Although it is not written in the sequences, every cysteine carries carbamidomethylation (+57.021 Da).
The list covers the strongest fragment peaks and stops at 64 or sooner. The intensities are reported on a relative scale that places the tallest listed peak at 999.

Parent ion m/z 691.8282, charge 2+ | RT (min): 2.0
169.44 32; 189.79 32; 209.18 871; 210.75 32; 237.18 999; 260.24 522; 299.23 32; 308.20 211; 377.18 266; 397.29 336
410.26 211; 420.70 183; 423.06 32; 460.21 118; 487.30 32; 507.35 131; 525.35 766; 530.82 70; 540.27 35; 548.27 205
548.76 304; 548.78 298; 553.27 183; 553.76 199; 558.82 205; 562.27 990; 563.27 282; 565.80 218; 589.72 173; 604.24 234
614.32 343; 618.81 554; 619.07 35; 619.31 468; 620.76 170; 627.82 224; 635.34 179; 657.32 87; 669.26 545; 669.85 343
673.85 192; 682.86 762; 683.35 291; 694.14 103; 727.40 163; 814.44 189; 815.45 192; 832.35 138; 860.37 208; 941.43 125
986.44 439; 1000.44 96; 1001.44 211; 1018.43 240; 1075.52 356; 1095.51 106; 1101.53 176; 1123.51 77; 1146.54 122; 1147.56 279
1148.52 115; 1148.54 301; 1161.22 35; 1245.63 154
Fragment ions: 260.24 y2 +IK, 397.29 y3 +H, 525.35 y4 +Q, 727.40 y6 +SD, 814.44 y7 +S, 1075.52 y9 +TC, 1146.54 y10 +A, 1245.63 y11 +V, 237.18 b2 +HV, 308.20 b3 +A, 986.44 b9, 1123.51 b10 +H, 562.27 b10^2, 618.81 b11^2 +I, 507.35 y4-H2O, 209.18 a2, 1095.51 a10, 682.86 parent-H2O^2
Putative peptide: HVATCSSDQHIK (0.99)
Modified residues: only the fixed ones; Molecular formula: C56H91N19O20S; Monoisotopic mass: 1381.6408 Da; Source protein: Nucleoporin SEH1 (SEH1, P53011); Precursor neutral mass: 1381.642 Da; Residues the ladder does not order: T4-C5, S7-D8

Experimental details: The sample derives from Saccharomyces cerevisiae. Recorded for this sample: strain: BY4741; material: isolated vacuoles; genotype: vps35 deletion; time: stationary phase. The proteins had been digested by trypsin. Fragment tolerance: 0.5 m/z.